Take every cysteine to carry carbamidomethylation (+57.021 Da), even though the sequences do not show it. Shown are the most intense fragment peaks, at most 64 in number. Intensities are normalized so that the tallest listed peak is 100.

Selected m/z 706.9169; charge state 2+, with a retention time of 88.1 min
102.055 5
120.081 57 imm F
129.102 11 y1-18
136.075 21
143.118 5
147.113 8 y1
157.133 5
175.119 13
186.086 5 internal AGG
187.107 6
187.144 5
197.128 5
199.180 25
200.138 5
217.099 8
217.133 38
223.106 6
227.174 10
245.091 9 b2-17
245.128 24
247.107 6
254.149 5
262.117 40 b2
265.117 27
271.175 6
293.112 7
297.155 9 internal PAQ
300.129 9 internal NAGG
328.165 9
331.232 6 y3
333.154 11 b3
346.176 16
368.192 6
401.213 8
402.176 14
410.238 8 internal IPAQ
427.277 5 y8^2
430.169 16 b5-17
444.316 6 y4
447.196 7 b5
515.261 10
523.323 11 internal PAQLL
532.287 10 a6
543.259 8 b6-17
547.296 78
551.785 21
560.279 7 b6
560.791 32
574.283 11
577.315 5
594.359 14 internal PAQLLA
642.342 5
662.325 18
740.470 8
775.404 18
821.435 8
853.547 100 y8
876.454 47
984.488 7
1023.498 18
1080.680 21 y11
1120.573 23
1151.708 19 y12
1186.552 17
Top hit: FNAGGIPAQLLALK
Probability: 0.99
Molecular formula: C66H109N17O17; Calculated mass: 1411.8187 Da; Mass error: +0.4 ppm; Intensity explained: 39%

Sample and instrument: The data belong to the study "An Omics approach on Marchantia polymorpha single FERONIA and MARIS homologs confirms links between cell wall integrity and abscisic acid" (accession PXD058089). The sample was taken from Marchantia polymorpha. Conditions of this sample: run type: fraction series; material: thallus with rhizoids; pooled conditions: Tak-1, Tak-2, Mpfer-1, Mpmri-1; extract: strong cation exchange fractionation; fraction: SCX fraction 8. Proteolysis was carried out with trypsin. The instrument in this experiment was Q Exactive Plus; ions were fragmented by HCD.